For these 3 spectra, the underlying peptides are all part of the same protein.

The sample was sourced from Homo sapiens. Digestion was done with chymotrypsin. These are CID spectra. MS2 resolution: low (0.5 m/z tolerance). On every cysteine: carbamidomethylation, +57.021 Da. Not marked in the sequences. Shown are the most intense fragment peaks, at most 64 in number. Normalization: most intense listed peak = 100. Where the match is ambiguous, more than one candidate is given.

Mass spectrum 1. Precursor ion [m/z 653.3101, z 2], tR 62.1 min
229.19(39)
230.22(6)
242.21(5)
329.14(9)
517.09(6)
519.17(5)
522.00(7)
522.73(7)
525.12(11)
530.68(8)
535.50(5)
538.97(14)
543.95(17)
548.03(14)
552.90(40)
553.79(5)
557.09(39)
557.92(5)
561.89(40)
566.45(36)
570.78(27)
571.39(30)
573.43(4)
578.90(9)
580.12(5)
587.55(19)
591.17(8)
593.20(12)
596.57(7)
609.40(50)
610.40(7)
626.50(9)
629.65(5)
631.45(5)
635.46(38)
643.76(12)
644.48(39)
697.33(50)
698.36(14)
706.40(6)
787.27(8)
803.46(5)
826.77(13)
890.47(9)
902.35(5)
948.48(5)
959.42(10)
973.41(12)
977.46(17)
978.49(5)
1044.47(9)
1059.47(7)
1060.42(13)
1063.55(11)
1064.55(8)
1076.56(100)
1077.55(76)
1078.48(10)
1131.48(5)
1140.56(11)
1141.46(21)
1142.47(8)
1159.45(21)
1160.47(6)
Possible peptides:
  SSSPHLPPSSYF	high, 99%
Matched peaks:
329.14: y2
522.73: y9²⁺
566.45: y10²⁺
570.78: b11²⁺
591.17: b6-H2O
609.40: b6
610.40: b6 13C
644.48: p-H2O²⁺
697.33: y6
698.36: y6 13C
706.40: b7
803.46: b8
890.47: b9
959.42: b10-H2O
977.46: b10
978.49: b10 13C
1044.47: y9
1131.48: y10
1140.56: b11

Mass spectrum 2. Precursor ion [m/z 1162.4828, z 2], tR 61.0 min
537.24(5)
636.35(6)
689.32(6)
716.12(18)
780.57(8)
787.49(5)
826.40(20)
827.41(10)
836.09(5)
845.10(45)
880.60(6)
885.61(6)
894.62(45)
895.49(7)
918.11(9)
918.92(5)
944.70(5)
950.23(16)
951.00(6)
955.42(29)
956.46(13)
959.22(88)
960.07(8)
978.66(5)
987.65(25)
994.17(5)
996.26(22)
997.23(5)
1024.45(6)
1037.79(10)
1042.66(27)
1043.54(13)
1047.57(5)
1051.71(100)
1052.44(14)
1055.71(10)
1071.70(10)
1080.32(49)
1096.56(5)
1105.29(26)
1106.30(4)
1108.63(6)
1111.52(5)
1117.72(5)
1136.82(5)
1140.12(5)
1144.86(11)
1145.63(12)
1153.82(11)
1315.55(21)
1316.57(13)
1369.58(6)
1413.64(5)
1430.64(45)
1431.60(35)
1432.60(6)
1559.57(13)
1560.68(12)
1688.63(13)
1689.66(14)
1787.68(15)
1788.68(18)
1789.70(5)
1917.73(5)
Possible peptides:
  DVTRGCHESCLDEEVEGQGF	high, 99%
Matched peaks:
537.24: y5
636.35: y6
689.32: b6
780.57: b13²⁺
826.40: b7
827.41: b7 13C
845.10: b14²⁺
894.62: b15²⁺ or y8
918.11: y16-H2O²⁺
955.42: b8
956.46: b8 13C
959.22: b16²⁺
987.65: b17²⁺
1024.45: b9-H2O
1051.71: b18²⁺
1055.71: y18²⁺
1080.32: b19²⁺
1105.29: y19²⁺
1153.82: p-H2O²⁺
1315.55: b11
1316.57: b11 13C
1369.58: y12
1413.64: b12-NH3
1430.64: b12
1431.60: b12 13C
1559.57: b13
1560.68: b13 13C
1688.63: b14
1689.66: b14 13C
1787.68: b15
1788.68: b15 13C

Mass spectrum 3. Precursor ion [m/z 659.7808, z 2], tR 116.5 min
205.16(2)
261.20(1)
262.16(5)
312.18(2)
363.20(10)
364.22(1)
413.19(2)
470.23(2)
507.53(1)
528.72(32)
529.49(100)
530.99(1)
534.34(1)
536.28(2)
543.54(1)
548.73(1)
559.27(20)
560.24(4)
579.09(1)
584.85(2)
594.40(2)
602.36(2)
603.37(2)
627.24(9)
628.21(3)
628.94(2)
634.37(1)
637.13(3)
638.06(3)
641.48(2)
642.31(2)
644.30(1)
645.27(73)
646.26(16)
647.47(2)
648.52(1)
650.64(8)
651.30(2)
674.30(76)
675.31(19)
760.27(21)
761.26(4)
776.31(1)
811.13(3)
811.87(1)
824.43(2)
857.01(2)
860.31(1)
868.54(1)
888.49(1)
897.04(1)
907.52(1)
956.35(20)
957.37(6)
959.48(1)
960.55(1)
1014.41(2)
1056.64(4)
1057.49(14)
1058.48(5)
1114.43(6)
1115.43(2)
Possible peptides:
  CSGPGWDPVTGW	high, 99%
Matched peaks:
205.16: y1
262.16: y2
363.20: y3
364.22: y3 13C
559.27: y5
560.24: y5 13C
627.24: b6-H2O
628.21: b6-H2O 13C
645.27: b6
646.26: b6 13C
674.30: y6
675.31: y6 13C
760.27: b7
761.26: b7 13C
956.35: b9
957.37: b9 13C
1057.49: b10
1058.48: b10 13C
1114.43: b11
1115.43: b11 13C

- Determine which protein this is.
  Tripeptidyl-peptidase 1 (TPP1, O14773).

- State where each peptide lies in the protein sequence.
  SSSPHLPPSSYF (431-442), DVTRGCHESCLDEEVEGQGF (517-536), CSGPGWDPVTGW (537-548).

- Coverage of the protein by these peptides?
  They cover 8% of the protein, 44 of its 563 residues.